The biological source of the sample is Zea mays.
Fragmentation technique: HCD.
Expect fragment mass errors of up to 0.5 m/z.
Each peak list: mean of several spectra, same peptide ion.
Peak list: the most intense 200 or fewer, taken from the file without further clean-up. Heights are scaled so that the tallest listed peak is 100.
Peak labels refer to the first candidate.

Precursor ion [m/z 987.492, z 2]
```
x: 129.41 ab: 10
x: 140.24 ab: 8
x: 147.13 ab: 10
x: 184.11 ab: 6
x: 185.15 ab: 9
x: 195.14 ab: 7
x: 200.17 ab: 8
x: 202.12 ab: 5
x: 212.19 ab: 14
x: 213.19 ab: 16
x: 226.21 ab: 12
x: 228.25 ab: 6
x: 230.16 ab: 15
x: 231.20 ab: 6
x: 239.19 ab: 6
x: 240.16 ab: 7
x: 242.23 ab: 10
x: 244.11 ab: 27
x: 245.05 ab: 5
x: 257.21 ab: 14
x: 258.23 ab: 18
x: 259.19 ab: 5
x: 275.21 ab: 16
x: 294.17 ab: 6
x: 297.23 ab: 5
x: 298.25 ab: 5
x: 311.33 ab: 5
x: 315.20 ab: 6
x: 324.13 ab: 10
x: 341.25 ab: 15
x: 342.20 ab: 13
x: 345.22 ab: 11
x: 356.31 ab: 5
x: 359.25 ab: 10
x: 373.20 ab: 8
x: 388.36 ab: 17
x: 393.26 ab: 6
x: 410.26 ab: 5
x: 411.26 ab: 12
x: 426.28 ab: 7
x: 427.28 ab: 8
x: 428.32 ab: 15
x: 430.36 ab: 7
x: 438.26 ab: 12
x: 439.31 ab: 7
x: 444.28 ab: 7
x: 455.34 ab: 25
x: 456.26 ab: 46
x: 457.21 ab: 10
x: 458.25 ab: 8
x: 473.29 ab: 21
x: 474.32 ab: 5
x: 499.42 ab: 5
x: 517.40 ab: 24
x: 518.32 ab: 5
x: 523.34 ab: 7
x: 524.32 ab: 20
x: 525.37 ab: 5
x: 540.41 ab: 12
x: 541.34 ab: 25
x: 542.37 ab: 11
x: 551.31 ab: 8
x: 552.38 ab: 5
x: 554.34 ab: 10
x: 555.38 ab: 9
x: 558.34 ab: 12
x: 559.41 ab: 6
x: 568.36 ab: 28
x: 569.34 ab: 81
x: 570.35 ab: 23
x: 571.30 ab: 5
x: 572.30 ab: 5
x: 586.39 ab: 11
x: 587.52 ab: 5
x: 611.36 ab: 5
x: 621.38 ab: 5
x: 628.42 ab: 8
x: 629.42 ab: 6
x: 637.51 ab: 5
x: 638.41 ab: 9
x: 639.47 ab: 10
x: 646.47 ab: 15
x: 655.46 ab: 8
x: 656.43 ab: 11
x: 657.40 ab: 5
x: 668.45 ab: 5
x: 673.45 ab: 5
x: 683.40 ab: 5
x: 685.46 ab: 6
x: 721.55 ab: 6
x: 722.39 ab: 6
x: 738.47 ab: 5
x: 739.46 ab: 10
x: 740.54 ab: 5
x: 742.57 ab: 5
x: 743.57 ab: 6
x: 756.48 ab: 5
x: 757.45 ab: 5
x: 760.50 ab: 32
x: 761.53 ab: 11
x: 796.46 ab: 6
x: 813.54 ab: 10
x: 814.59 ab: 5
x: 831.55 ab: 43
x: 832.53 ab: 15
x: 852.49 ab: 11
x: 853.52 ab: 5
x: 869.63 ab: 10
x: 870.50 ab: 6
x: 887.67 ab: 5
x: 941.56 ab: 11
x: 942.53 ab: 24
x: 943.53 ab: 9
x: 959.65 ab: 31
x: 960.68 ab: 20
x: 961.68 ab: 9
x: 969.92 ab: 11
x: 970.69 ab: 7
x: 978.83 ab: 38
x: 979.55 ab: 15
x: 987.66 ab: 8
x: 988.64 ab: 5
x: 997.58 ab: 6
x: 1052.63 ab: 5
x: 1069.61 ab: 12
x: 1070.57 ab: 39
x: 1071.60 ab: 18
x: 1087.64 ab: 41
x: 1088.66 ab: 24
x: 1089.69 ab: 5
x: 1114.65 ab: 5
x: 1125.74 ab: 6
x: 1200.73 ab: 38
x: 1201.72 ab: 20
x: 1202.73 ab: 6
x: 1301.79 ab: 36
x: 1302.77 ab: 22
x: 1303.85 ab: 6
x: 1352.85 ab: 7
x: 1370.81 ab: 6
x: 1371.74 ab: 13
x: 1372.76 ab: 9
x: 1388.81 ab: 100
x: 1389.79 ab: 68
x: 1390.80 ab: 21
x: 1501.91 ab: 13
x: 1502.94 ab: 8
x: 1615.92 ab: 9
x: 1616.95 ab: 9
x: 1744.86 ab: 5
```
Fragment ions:
y12	1388.81
b5-NH3	569.34
y12 isotope	1389.79
b4-NH3	456.26
y7	831.55
y9	1087.64
y9-NH3	1070.57
precursor-H2O++	978.83
y10	1200.73
y11	1301.79
y6	760.50
y8	959.65
b5-H2O	568.36
b4-H2O	455.34
y8-NH3	942.53
y4	517.40
y9 isotope	1088.66
b5-NH3 isotope	570.35
y11 isotope	1302.77
b4	473.29
y8 isotope	960.68
y10 isotope	1201.72
y9-NH3 isotope	1071.60
y2-NH3	258.23
y3	388.36
b2-NH3	213.19
y2	275.21
y7 isotope	832.53
b3-H2O	341.25
y5	646.47
b2	230.16
y2-H2O	257.21
b2-H2O	212.19
y13	1501.91
y12-NH3	1371.74
y9-H2O	1069.61
a5	558.34
y8-H2O	941.56
b5	586.39
b6-NH3	656.43
y6 isotope	761.53
b3	359.25
b4-NH3 isotope	457.21
y7-H2O	813.54
y1	147.13
y8-NH3 isotope	943.53
y14	1615.92
y14 isotope	1616.95
y12-NH3 isotope	1372.76
y13 isotope	1502.94
y5-H2O	628.42
b6-H2O	655.46
b9-H2O	997.58
y12-H2O	1370.81
b10-H2O	1125.74
y7-H2O isotope	814.59
b8	887.67
y4-H2O	499.42
b7-NH3	757.45
b6	673.45
a2	202.12
y4 isotope	518.32
b5 isotope	587.52
b7-H2O	756.48
b4 isotope	474.32
b6-NH3 isotope	657.40
Likeliest peptide: QTENISTLQQANEELQK
Estimated probability: 99%
Molecular formula: C81H136N24O33
Theoretical neutral mass: 1972.9702 Da
Matched intensity: 65%
Cleavages seen: 15 of 16
Residues the ladder does not order: Q1-T2